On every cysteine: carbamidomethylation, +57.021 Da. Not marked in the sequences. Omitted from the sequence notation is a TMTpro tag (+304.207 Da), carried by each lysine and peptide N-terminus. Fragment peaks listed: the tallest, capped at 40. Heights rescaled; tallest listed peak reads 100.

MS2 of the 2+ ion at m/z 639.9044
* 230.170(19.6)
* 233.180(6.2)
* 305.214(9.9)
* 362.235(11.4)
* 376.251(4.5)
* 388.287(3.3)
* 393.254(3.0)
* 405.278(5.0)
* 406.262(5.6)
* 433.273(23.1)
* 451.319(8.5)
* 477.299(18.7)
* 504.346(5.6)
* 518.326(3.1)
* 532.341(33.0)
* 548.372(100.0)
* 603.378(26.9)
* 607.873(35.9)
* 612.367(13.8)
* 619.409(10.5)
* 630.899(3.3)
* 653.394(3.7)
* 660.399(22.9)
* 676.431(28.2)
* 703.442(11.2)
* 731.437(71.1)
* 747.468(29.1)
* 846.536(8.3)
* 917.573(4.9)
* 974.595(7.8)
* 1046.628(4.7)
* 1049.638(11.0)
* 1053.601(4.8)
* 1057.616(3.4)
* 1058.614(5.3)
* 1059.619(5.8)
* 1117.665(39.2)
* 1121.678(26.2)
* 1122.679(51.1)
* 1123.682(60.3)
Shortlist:
1. GAVAGAPK, 99%
Modified residues: only the fixed ones
Bond coverage: 7 of 7
Protein's organism: Homo sapiens
Residues whose order the peaks leave open: none
Peak assignments: 305.214 tag ion | 362.235 b1 | 405.278 a2 | 433.273 b2 | 451.319 y1 | 504.346 a3 | 532.341 b3 | 548.372 y2 | 603.378 b4 | 619.409 y3 | 630.899 precursor-H2O²⁺ | 660.399 b5 | 676.431 y4 | 703.442 a6 | 731.437 b6 | 747.468 y5 | 846.536 y6 | 917.573 y7

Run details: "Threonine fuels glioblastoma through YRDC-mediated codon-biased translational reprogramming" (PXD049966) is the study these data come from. Source organism: Homo sapiens. Protease for the digest: trypsin. Note that the data were acquired on Orbitrap Fusion Lumos with HCD fragmentation.